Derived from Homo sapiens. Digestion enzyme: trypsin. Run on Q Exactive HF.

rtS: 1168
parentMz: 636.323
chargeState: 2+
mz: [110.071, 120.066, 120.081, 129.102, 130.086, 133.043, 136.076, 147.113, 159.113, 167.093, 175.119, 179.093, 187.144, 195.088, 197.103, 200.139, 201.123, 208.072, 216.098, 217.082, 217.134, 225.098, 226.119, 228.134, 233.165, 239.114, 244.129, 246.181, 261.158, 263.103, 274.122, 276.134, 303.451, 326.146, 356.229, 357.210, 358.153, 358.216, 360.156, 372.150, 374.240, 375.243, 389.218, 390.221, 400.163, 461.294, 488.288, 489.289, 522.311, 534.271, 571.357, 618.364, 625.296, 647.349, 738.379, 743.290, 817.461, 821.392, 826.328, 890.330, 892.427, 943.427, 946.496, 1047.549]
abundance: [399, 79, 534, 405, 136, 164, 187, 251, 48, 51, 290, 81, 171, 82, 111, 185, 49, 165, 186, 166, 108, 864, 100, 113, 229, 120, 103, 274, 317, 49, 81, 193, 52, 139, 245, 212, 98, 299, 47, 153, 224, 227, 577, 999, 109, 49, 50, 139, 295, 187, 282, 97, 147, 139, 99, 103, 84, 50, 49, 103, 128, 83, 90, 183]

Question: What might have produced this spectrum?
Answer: SHTEGLIC(cam)LNK (prob. 99%)

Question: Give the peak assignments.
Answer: 110.071 (imm. H) | 129.102 (y1-H2O) | 130.086 (y1-NH3) | 133.043 (imm. C(cam)) | 147.113 (y1) | 197.103 (a2) | 225.098 (b2) | 244.129 (y2-NH3) | 261.158 (y2) | 326.146 (b3) | 356.229 (y3-H2O) | 357.210 (y3-NH3) | 374.240 (y3) | 534.271 (y4) | 625.296 (b6) | 647.349 (y5) | 738.379 (b7) | 817.461 (y7) | 946.496 (y8) | 1047.549 (y9)

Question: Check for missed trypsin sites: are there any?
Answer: The peptide contains none.

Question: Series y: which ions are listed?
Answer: y1, y2, y3, y4, y5, y7, y8 and y9.

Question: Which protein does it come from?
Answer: Mucin-5AC (MUC5AC, P98088), residues 1644 to 1654.